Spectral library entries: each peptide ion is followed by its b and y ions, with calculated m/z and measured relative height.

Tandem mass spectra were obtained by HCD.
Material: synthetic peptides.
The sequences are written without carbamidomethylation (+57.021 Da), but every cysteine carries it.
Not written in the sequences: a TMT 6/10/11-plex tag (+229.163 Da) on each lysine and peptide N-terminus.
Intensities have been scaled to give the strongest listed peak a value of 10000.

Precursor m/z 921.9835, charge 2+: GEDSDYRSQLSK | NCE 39
287.192  1600 [b1]
376.276  3999 [y1]
416.234  1899 [b2]
463.308  4800 [y2]
531.261  8198 [b3]
555.827  5601 [y7++]
576.392  2600 [y3]
618.293  1801 [b4]
656.857  800 [y9++]
704.450  1300 [y4]
733.320  10000 [b5]
791.482  3401 [y5]
896.383  1300 [b6]
947.584  600 [y6]
1052.485  700 [b7]
1110.647  5400 [y7]
1139.517  600 [b8]
1312.706  1600 [y9]
1427.733  700 [y10]
1467.691  500 [b11]

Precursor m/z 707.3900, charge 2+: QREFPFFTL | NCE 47
132.102  2407 [y1]
233.150  5000 [y2]
358.229  4260 [b1]
395.724  3889 [b4++]
444.250  10000 [b5++]
514.330  2593 [b2]
517.785  2037 [b6++]
591.319  555 [b7++]
643.372  2593 [b3]
790.441  1482 [b4]
887.494  926 [b5]
1034.562  1296 [b6]

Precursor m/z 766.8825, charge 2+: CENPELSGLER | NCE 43
175.119  9600 [y1]
304.162  1100 [y2]
390.201  5298 [b1]
417.246  400 [y3]
474.267  1200 [y4]
519.243  4399 [b2]
561.299  1300 [y5]
633.286  10000 [b3]
674.383  2900 [y6]
730.339  800 [b4]
803.426  300 [y7]
859.382  3999 [b5]
900.479  2500 [y8]
972.466  1000 [b6]
1014.521  1200 [y9]
1059.498  400 [b7]
1116.519  400 [b8]
1143.564  500 [y10]
1358.646  400 [b10]